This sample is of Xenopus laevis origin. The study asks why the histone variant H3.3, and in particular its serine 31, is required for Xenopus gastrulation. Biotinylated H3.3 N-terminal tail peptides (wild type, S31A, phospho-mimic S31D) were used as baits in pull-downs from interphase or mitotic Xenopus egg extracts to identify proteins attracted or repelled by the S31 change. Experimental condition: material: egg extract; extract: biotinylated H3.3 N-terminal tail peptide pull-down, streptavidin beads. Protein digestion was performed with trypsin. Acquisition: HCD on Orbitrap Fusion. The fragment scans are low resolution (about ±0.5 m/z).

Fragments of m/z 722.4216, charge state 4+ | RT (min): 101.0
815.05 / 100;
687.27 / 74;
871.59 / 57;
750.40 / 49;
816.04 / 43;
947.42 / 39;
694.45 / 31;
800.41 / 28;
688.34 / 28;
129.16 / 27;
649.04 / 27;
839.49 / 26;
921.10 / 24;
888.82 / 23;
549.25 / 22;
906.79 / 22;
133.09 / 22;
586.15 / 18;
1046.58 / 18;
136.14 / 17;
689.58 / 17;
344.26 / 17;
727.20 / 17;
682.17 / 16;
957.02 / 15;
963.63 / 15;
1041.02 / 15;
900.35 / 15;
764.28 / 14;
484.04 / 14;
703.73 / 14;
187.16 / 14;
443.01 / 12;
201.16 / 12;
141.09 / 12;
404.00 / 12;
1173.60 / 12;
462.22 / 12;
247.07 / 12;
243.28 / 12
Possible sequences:
- KAQLVVIAHDVDPIELVVFLPALCRK: 90%
Molecular formula: C134H224N34O34S
Calculated monoisotopic mass: 2885.6565 Da
Cleavages seen: 7 of 25
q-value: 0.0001
Precursor neutral mass: 2885.657 Da
Fragment assignments:
815.05: b15²⁺
687.27: y6
871.59: b16²⁺
750.40: b14²⁺ or y20³⁺
947.42: y8
800.41: y7
688.34: y6 iso1
129.16: y1-H2O
921.10: b17²⁺
906.79: y16²⁺
1046.58: y9
344.26: y6²⁺